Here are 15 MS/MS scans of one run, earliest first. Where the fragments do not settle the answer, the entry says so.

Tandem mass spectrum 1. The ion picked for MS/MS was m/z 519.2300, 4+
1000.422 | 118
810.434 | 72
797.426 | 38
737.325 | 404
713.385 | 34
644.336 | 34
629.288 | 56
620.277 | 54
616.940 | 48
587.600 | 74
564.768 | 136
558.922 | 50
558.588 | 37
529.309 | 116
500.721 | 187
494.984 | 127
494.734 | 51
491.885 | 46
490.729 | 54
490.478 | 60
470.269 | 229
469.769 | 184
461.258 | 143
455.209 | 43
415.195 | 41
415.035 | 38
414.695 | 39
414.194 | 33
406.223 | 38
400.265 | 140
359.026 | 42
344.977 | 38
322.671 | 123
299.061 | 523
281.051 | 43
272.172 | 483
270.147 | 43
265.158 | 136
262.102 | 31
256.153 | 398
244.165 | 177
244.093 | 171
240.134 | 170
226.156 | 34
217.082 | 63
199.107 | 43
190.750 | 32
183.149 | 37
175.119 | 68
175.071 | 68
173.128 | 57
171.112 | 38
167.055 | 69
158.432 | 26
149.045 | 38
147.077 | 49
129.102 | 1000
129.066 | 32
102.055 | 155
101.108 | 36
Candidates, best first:
1. KSSSISEEKGDS(ph)DDEKPR, 0.99
Mods: phosphorylation on S12 | Chemical formula: C79H133N24O39P | Source protein: Apoptotic chromatin condensation inducer in the nucleus (ACIN1, Q9UKV3) | Measured neutral mass: 2072.891 Da
Labelled peaks: y2 (272.172), y13-H3PO4++ (737.325), y4-H2O++ (256.153), y9-H3PO4++ (500.721), internal SSS-H2O (244.093), imm E (102.055), y3 (400.265), y4++ (265.158), y10-H3PO4++ (564.768), y5++ (322.671), y4 (529.309), y1 (175.119), y11-H3PO4++ (629.288), parent-H3PO4++++ (494.734), b2-NH3 (199.107), y7-H3PO4++ iso1 (415.195), y7-H3PO4++ (414.695), a1 (101.108), y5 (644.336), internal SSS (262.102)

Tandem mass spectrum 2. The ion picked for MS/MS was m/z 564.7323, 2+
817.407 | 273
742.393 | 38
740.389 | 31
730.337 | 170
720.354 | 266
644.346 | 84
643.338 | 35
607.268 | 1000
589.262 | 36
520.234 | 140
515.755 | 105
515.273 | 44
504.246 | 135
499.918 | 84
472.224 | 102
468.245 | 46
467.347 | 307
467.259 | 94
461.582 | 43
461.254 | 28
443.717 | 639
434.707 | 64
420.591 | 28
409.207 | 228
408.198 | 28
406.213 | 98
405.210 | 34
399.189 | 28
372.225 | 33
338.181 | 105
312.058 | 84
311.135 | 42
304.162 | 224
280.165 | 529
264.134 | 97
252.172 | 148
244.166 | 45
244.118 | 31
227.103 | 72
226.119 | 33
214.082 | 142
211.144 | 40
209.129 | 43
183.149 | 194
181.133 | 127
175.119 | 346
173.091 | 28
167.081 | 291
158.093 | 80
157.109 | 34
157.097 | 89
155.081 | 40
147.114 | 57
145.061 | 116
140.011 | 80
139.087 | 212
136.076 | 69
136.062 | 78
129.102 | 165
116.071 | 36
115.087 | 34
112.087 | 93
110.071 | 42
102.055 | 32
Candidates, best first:
1. SGS(ph)PISSEER, 0.99
Mods: phosphorylation on S3 | Chemical formula: C41H70N13O22P | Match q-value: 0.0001 | Source protein: DNA-directed RNA polymerase II subunit GRINL1A (POLR2M, P0CAP2) | Measured neutral mass: 1127.450 Da
Labelled peaks: y5 (607.268), y8-H3PO4++ (443.717), y1 (175.119), y7 (817.407), y6 (720.354), y7++ (409.207), y2 (304.162), internal PI-CO (183.149), b3-H3PO4 (214.082), y4 (520.234), b2 (145.061), y9-H3PO4++ (472.224), imm R-NH3 (112.087), b3 (312.058), y1-NH3 (158.093), b4-H3PO4 (311.135), internal PI (211.144), y5-H2O (589.262), y1-H2O (157.109), imm E (102.055)

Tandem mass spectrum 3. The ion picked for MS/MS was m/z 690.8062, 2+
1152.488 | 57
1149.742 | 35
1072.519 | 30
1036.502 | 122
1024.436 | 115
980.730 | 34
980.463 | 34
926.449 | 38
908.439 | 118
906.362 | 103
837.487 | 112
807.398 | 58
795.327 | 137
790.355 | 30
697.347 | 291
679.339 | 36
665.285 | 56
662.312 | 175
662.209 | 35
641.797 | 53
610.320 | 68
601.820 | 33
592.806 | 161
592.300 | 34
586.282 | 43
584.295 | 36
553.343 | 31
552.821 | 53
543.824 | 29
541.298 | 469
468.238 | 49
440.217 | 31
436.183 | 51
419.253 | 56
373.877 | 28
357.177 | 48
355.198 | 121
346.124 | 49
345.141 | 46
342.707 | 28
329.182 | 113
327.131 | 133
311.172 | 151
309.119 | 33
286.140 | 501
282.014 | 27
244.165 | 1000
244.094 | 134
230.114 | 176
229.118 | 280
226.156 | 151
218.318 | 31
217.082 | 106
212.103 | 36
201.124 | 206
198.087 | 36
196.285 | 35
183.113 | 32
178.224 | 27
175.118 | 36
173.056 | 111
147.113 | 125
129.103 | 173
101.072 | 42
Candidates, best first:
1. IDGATQSS(ph)PAEPK, 0.95
Mods: phosphorylation on S8 | Chemical formula: C54H90N15O25P | Source protein: Leucine-rich repeat flightless-interacting protein 1 (LRRFIP1, Q32MZ4) | Measured neutral mass: 1379.598 Da
Labelled peaks: y2 (244.165), b3 (286.140), y5 (541.298), y7-H3PO4 (697.347), b2 (229.118), a2 (201.124), internal TQ (230.114), y1-H2O (129.103), y2-H2O (226.156), y7 (795.327), internal DGA (244.094), y1 (147.113), y3-H2O (355.198), y9 (1024.436), a4 (329.182), internal DG (173.056), y8-NH3 (906.362), y6-H3PO4 (610.320), y11 (1152.488), b4 (357.177), internal DGAT (345.141), b6 (586.282), imm Q (101.072), y9-H3PO4 (926.449), internal TQ-H2O (212.103), b5-H2O (440.217)

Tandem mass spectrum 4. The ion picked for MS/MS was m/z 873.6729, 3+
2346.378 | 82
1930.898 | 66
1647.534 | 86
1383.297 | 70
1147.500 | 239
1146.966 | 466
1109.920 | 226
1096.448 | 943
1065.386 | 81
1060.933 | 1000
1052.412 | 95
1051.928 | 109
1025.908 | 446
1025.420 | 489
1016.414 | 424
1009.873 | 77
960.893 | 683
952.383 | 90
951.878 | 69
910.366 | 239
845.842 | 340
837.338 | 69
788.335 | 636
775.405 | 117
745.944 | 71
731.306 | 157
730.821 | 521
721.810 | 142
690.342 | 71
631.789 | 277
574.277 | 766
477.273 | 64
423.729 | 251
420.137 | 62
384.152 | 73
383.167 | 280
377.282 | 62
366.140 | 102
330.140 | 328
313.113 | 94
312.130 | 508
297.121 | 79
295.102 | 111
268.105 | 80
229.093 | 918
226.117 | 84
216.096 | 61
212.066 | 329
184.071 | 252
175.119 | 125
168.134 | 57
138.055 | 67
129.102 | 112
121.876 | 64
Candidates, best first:
1. NNTAAETEDDES(ph)DGEDRGGGTSGVR, 0.99
Mods: phosphorylation on S12 | Chemical formula: C95H152N33O52P | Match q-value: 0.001 | Source protein: Isoform 2 of Nipped-B-like protein (NIPBL, Q6KC79-2) | Measured neutral mass: 2617.997 Da
Labelled peaks: y21-H3PO4++ (1060.933), y22-H3PO4++ (1096.448), b2 (229.093), y12++ (574.277), y19-H3PO4++ (960.893), y16-H3PO4++ (788.335), y15-H3PO4++ (730.821), b3-H2O (312.130), y20-H3PO4++ (1025.420), y23-H3PO4++ (1146.966), y17-H3PO4++ (845.842), b2-NH3 (212.066), b3 (330.140), b4-H2O (383.167), y13++ (631.789), y9++ (423.729), y18-H3PO4++ (910.366), y21++ (1109.920), y1 (175.119), b21-H3PO4++ (1052.412), b3-NH3 (313.113), y20-H2O++ (1065.386), y19++ (1009.873), b4-NH3 (384.152), internal NT (216.096)

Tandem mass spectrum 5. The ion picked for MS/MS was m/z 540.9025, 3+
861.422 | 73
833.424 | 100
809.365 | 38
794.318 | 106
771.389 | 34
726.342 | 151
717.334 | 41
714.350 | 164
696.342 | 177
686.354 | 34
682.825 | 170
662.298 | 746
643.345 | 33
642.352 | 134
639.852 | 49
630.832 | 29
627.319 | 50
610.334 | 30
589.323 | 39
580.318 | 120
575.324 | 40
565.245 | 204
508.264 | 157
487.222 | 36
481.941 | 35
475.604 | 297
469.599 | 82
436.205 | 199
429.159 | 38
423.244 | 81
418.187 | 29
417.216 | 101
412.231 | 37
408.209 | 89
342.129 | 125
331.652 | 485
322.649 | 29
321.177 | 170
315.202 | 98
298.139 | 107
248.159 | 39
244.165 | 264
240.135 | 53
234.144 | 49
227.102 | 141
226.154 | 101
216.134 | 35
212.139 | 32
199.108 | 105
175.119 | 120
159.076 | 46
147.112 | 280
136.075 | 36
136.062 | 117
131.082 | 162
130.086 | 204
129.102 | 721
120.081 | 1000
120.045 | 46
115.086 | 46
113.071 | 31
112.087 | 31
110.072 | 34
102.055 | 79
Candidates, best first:
1. ASSRVS(ph)GSFPEDSSK, 0.75
2. ASS(ph)RVSGSFPEDSSK, 0.20
Source protein: Syntaxin-7 (STX7, O15400) | Measured neutral mass: 1619.686 Da
Labelled peaks (best match): imm F (120.081), y6 (662.298), y1-H2O (129.102), y6++ (331.652), y1 (147.112), y1-NH3 (130.086), y5 (565.245), y4 (436.205), y13-H3PO4++ (682.825), y3 (321.177), b8-H3PO4 (714.350), a2 (131.082), y14-H3PO4++ (726.342), internal PE (227.102), internal PED (342.129), b8-H2O (794.318), internal PE-CO (199.108), imm E (102.055), b9-H3PO4 (861.422), b7-H3PO4 (627.319), y2 (234.144), b2 (159.076), internal PEDS (429.159), y7 (809.365), y2-H2O (216.134), imm R-NH3 (112.087), y6-H2O++ (322.649)

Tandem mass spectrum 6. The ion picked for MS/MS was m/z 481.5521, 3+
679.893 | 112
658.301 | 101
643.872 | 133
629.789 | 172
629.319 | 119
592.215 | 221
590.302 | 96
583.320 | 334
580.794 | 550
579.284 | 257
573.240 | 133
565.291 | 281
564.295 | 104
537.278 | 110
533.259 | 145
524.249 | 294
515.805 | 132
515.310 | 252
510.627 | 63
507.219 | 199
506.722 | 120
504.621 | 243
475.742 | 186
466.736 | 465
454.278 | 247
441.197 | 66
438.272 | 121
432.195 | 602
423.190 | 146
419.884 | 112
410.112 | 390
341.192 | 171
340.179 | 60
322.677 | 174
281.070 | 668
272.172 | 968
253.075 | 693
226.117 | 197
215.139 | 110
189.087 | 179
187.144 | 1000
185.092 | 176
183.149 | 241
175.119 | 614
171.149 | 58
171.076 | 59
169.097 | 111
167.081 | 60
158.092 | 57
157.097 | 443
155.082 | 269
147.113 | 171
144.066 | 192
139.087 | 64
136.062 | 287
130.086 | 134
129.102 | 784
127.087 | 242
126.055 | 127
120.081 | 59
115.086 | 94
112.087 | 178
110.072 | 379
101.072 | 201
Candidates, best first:
1. SPLDQRS(ph)PYGSR, 0.95
Mods: phosphorylation on S7 | Chemical formula: C57H92N19O23P | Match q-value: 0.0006 | Source protein: Chromodomain-helicase-DNA-binding protein 1 (CHD1, O14646) | Measured neutral mass: 1441.634 Da
Labelled peaks: y1 (175.119), y10-H3PO4++ (580.794), y8-H3PO4++ (466.736), a2 (157.097), y9-H3PO4++ (524.249), y5 (579.284), imm Q (101.072), y8-NH3++ (507.219), imm R-NH3 (112.087), b2 (185.092), y9++ (573.240), y8-H2O++ (506.722), y11-H3PO4++ (629.319), b2-H2O (167.081), b6-H2O++ (340.179), y1-NH3 (158.092)

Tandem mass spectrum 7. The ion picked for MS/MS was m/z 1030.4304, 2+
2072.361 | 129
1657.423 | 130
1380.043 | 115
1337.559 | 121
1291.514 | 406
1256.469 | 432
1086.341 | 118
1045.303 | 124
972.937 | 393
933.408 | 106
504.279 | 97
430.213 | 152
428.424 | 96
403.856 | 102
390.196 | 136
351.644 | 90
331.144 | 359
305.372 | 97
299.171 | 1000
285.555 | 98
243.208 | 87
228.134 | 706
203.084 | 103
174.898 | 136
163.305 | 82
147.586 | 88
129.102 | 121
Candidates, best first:
1. VQAMQISS(ph)EKEEDDNEK, 0.70
2. VQAMQIS(ph)SEKEEDDNEK, 0.20
Source protein: Protein CDV3 homolog (CDV3, Q9UKY7) | Measured neutral mass: 2058.846 Da
Labelled peaks (best match): b3 (299.171), b2 (228.134), y11-H3PO4 (1291.514), internal QAM (331.144), b4 (430.213), y3 (390.196), y1-H2O (129.102), internal AM (203.084)

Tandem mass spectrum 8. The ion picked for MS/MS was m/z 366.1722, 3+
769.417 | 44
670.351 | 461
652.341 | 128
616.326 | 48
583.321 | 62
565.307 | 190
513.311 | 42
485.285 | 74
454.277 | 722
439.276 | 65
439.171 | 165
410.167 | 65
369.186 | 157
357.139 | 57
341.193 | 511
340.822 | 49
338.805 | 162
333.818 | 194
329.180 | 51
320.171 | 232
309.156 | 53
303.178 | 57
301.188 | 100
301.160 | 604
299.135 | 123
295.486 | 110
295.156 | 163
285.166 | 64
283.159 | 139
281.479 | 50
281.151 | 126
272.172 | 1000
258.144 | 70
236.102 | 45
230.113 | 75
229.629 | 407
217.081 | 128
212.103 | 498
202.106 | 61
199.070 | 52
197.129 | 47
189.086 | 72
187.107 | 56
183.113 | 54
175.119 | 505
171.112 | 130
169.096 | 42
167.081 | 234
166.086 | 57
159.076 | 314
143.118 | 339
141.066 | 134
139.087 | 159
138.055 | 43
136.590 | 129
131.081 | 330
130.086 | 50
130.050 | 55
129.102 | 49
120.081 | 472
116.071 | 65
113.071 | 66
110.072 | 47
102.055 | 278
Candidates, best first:
1. ASAVSELS(ph)PR, 0.99
Mods: phosphorylation on S8 | Chemical formula: C42H74N13O19P | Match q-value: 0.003 | Source protein: Thyroid hormone receptor-associated protein 3 (THRAP3, Q9Y2W1) | Measured neutral mass: 1095.495 Da
Labelled peaks: y2 (272.172), y4-H3PO4 (454.277), y3-H3PO4 (341.193), y1 (175.119), b3-H2O (212.103), y6-H3PO4 (670.351), internal AV-CO (143.118), a2 (131.081), b2 (159.076), imm E (102.055), y3 (439.171), b2-H2O (141.066), internal AV (171.112), y2++ (136.590), internal SE (217.081), a4 (301.188), b3 (230.113), internal SE-CO (189.086), internal SAV (258.144), y5-H3PO4 (583.321), internal VS (187.107), internal SE-H2O (199.070), b4 (329.180), y7-H3PO4 (769.417), internal VS-H2O (169.096)

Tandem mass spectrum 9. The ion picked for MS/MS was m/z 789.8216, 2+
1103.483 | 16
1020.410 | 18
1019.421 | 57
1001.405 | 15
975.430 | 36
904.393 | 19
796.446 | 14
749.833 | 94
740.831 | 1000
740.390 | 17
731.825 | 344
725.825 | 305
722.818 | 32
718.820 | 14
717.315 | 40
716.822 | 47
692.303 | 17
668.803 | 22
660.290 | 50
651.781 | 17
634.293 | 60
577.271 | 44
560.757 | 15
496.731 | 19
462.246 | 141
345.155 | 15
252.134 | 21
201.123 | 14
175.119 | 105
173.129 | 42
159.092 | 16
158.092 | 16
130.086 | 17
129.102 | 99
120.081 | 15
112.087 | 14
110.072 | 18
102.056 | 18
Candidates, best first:
1. GSS(ph)FQSGRDDTWR, 0.95
2. GS(ph)SFQSGRDDTWR, 0.05
Mods: phosphorylation on S3 | Chemical formula: C62H92N21O26P | Source protein: Exocyst complex component 2 (EXOC2, Q96KP1) | Measured neutral mass: 1577.629 Da
Labelled peaks (best match): parent-H3PO4++ (740.831), y3 (462.246), y1 (175.119), y10++ (634.293), b10-H3PO4 (1019.421), y4 (577.271), y8-NH3 (975.430), y11-H3PO4++ (668.803), b9-H3PO4 (904.393), y8++ (496.731), y5 (692.303), y9-NH3 (1103.483), y1-NH3 (158.092), imm W (159.092), imm F (120.081), y9++ (560.757), imm R-NH3 (112.087)

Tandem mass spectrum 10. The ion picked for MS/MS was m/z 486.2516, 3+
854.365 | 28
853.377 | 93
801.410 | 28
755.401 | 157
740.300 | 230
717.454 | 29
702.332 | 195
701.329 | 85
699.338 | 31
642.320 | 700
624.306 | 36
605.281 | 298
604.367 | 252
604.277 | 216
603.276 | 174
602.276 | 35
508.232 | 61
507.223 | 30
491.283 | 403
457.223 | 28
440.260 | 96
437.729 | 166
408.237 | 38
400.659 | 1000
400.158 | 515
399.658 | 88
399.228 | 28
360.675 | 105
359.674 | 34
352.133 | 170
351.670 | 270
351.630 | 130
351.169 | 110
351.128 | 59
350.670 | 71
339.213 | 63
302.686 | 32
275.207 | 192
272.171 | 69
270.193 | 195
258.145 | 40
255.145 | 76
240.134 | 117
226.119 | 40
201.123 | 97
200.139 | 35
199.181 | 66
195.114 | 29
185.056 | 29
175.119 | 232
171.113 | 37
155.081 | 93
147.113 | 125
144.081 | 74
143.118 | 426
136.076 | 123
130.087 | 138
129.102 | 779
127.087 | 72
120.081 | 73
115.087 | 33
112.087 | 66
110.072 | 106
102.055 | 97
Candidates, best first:
1. RIS(ph)TSDILSEKK, 0.50
2. RISTS(ph)DILSEKK, 0.25
3. RIST(ph)SDILSEKK, 0.20
Source protein: Zinc finger C3H1 domain-containing protein (ZFC3H1, O60293) | Measured neutral mass: 1455.733 Da
Labelled peaks (best match): y1-H2O (129.102), b6-H3PO4 (642.320), y4 (491.283), y5 (604.367), b6 (740.300), b2 (270.193), y2 (275.207), b7-H3PO4 (755.401), y1-NH3 (130.087), y1 (147.113), imm E (102.055), b4-H3PO4 (440.260), b7 (853.377), b2-NH3++ (127.087), imm R-NH3 (112.087), b3-H3PO4 (339.213), y5++ (302.686), y6 (717.454)

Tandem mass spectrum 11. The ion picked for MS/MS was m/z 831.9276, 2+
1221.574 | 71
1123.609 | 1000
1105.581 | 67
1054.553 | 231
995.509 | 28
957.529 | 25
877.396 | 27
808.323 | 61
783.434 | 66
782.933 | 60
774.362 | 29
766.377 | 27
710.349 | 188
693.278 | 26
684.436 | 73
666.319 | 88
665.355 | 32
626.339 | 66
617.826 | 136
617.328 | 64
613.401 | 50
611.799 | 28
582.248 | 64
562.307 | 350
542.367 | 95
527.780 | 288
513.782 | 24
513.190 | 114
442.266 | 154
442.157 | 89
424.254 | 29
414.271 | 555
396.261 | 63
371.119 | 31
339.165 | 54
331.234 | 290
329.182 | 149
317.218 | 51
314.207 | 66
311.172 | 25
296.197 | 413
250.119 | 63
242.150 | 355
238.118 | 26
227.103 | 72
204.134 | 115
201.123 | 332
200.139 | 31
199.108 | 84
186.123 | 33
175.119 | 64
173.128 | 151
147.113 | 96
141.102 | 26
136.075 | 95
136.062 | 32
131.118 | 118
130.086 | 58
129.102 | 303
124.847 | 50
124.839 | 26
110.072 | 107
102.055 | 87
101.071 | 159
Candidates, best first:
1. LSLQPS(ph)SGEAAKPLGK, 0.98
Mods: phosphorylation on S6 | Chemical formula: C69H120N19O26P | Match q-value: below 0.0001 | Source protein: Pro-interleukin-16 (IL16, Q14005) | Measured neutral mass: 1661.841 Da
Labelled peaks: y12-H3PO4 (1123.609), y4 (414.271), b3-H2O (296.197), internal LQ (242.150), y12-H3PO4++ (562.307), b2 (201.123), y1-H2O (129.102), imm Q (101.071), b4 (442.266), a2 (173.128), internal SLQ (329.182), y2 (204.134), y1 (147.113), y5 (542.367), y13-H2O++ (666.319), imm E (102.055), y7 (684.436), y12 (1221.574), y13-H3PO4++ (626.339), parent-H3PO4++ iso1 (783.434), b3 (314.207), y4-H2O (396.261), parent-H3PO4++ (782.933), y1-NH3 (130.086), y3 (317.218), y6 (613.401), y2-H2O (186.123), internal AK (200.139), b4-H2O (424.254), y15-H2O++ (766.377), y10 (957.529), internal SLQ-H2O (311.172), y11-H3PO4++ (513.782)

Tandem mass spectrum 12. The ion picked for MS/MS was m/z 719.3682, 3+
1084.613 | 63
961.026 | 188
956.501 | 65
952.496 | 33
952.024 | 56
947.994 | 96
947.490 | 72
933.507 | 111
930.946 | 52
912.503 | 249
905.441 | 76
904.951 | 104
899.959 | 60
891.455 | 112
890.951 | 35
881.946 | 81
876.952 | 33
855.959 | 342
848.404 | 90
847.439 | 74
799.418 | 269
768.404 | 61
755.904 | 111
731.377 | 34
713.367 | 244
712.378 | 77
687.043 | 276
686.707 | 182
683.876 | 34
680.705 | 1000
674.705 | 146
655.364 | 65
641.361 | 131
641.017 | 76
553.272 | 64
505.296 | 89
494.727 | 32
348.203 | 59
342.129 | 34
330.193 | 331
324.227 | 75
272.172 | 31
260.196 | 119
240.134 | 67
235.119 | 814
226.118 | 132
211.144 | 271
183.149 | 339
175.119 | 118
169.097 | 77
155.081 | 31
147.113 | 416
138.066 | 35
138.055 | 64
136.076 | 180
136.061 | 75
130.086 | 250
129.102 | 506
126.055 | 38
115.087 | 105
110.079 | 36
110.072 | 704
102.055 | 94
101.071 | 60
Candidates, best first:
1. HPLLSSGGPQS(ph)PLRGSTGSLK, 0.70
2. HPLLSSGGPQSPLRGS(ph)TGSLK, 0.25
Source protein: Calmodulin-regulated spectrin-associated protein 3 (CAMSAP3, Q9P1Y5) | Measured neutral mass: 2155.083 Da
Labelled peaks (best match): b2 (235.119), imm H (110.072), y1-H2O (129.102), y1 (147.113), y18-H3PO4++ (855.959), internal PL-CO (183.149), b3-H2O (330.193), parent-H3PO4+++ iso1 (687.043), internal PL (211.144), y17-H3PO4++ (799.418), y1-NH3 (130.086), y19-H3PO4++ (912.503), parent-H2O+++ (713.367), y20-H3PO4++ (961.026), parent-H3PO4+++ (686.707), internal PQ (226.118), y2 (260.196), y16-H3PO4++ (755.904), y18++ (904.951), y17++ (848.404), y5 (505.296), y15-H3PO4++ (712.378), b18++ (905.441), internal PLL (324.227), b10-H2O (956.501), y13-H3PO4++ (655.364), y11-H3PO4 (1084.613), imm Q (101.071), b19-H3PO4++ (899.959), b3 (348.203), y14-H3PO4++ (683.876), b8-H2O (731.377), y19-H2O++ (952.496), internal GP (155.081)

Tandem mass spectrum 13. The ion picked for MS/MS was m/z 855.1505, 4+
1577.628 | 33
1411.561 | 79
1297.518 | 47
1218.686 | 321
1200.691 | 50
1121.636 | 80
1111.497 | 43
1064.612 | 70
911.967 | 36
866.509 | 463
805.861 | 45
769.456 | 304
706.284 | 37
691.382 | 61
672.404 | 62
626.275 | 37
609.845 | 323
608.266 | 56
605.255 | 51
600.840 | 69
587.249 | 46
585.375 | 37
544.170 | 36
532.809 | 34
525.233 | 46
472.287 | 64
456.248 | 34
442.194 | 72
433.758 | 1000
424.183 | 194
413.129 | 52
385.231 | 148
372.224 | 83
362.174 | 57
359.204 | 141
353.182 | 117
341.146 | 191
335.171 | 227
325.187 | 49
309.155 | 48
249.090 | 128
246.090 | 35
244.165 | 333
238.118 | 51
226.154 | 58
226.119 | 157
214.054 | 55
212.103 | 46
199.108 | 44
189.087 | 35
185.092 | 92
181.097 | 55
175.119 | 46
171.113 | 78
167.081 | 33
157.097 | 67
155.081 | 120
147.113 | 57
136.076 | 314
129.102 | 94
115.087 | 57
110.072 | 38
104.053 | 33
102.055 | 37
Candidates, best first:
1. TSSDSALHTS(ph)VMNPSPQDTYPGPTPPSILPSR, 0.30
2. TSS(ph)DSALHTSVMNPSPQDTYPGPTPPSILPSR, 0.25
3. TSSDS(ph)ALHTSVMNPSPQDTYPGPTPPSILPSR, 0.20
4. TSSDSALHT(ph)SVMNPSPQDTYPGPTPPSILPSR, 0.10
5. another sequence or form, 0.15
Source protein: CREB-regulated transcription coactivator 2 (CRTC2, Q53ET0) | Measured neutral mass: 3416.573 Da
Labelled peaks (best match): y8++ (433.758), y8 (866.509), y12++ (609.845), y12 (1218.686), imm Y (136.076), y7 (769.456), internal PQD (341.146), internal PQ (226.119), y7++ (385.231), y3 (359.204), internal PG (155.081), internal PGPT (353.182), internal PS (185.092), y11 (1121.636), b13 (1411.561), internal PT-CO (171.113), internal PQDT (442.194), y10 (1064.612), y12-H2O++ (600.840), internal PS-CO (157.097), y4 (472.287), y6 (672.404), y13++ (691.382), internal TYP (362.174), internal PT-H2O (181.097), internal PQDTY (605.255), b12 (1297.518), y1 (175.119), internal NP (212.103), internal PSPQD (525.233), internal PT (199.108), imm H (110.072), internal PSPQDT (626.275), y5 (585.375), b13++ (706.284), y17++ (911.967), internal MN (246.090), b2 (189.087), y10++ (532.809), internal PS-H2O (167.081), imm M (104.053), b15-H2O (1577.628)

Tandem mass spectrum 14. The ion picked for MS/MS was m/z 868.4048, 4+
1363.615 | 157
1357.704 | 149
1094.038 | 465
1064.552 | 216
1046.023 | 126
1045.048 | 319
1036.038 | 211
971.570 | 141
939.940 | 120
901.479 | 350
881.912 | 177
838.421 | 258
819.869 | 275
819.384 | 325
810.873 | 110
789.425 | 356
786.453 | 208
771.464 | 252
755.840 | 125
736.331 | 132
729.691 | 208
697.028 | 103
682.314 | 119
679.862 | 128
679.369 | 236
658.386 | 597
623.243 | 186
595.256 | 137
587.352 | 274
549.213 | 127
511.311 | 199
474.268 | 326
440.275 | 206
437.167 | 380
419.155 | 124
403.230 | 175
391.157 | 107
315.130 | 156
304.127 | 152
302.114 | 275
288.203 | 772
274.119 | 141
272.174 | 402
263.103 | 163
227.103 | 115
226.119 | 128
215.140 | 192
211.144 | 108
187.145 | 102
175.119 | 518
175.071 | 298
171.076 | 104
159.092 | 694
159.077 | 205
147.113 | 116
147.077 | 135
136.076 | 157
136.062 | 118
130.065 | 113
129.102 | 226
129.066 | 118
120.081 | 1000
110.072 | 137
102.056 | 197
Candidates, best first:
1. SSFDWLTGSSTDPLVDHTS(ph)PSSDSLLFAHKR, 0.75
2. SSFDWLTGSSTDPLVDHT(ph)SPSSDSLLFAHKR, 0.10
Source protein: DNA-dependent protein kinase catalytic subunit (PRKDC, P78527) | Measured neutral mass: 3469.590 Da
Labelled peaks (best match): imm F (120.081), imm W (159.092), y5 (658.386), y1 (175.119), y19++ (1094.038), b4 (437.167), b7-H2O (819.384), y19-H3PO4++ (1045.048), b2 (175.071), internal DW (302.114), y6 (771.464), y12++ (679.369), y19+++ (729.691), y3 (440.275), internal TG (159.077), y4 (511.311), internal LT (215.140), b5 (623.243), y15++ (881.912), internal FD (263.103), b3-H2O (304.127), y12 (1357.704), y8 (971.570), internal DW-CO (274.119), a5 (595.256), imm H (110.072), a2 (147.077), b6 (736.331), b4-H2O (419.155), internal PL (211.144), internal LT-CO (187.145)

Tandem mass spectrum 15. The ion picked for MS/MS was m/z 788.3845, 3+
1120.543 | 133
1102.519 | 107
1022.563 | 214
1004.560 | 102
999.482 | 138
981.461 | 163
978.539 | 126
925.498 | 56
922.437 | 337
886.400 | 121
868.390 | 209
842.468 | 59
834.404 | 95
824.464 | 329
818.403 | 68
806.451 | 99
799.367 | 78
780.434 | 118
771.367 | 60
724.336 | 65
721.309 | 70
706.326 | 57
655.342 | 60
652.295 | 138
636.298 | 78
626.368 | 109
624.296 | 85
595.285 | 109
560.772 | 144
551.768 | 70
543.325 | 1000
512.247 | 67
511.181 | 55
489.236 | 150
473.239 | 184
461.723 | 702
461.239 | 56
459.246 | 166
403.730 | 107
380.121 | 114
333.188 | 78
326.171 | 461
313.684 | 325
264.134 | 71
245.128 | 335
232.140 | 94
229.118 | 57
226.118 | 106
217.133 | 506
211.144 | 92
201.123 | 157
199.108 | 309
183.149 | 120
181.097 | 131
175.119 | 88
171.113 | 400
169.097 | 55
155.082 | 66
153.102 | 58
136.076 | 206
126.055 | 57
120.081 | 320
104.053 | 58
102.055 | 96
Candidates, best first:
1. FPLDYYSIPFPTPTT(ph)PLTGR, 0.99
Mods: phosphorylation on T15 | Chemical formula: C110H160N23O33P | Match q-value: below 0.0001 | Source protein: Ubiquitin-associated protein 2-like (UBAP2L, Q14157) | Measured neutral mass: 2362.132 Da
Labelled peaks: y5 (543.325), y8++ (461.723), a2 (217.133), internal PLD (326.171), internal PT-CO (171.113), y8 (922.437), b2 (245.128), y8-H3PO4 (824.464), y6-H3PO4++ (313.684), imm F (120.081), internal PT (199.108), y10-H3PO4 (1022.563), b7-H2O (868.390), imm Y (136.076), b4 (473.239), b8-H2O (981.461), internal SI (201.123), internal PLDY (489.236), y10++ (560.772), internal PLDYY (652.295), b8 (999.482), y10 (1120.543), internal PT-H2O (181.097), b7 (886.400), internal PL-CO (183.149), internal PTT(ph) (380.121), y6-H3PO4 (626.368), y10-H2O (1102.519), y2 (232.140), internal PL (211.144), y1 (175.119), y3 (333.188), b5 (636.298), b6 (799.367), y10-H2O++ (551.768), y9++ (512.247), y6 (724.336), a6 (771.367), y6-H2O (706.326), internal LD (229.118), internal YSIP (461.239)

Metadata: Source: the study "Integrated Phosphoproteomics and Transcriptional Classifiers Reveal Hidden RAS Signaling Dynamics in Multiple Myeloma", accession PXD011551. The sample originates from Homo sapiens. Cells lysed in guanidine HCl, trypsin digested, desalted on C18, phosphopeptides enriched by Fe3+-IMAC; nanoLC 3.5 h gradient on C18, Q Exactive Plus, data-dependent HCD, label-free. Conditions of this sample: health: multiple myeloma; strain: AMO-1; extract: phosphopeptide enrichment (Fe3+-IMAC). The sample was digested using trypsin. Measured on Q Exactive Plus (HCD).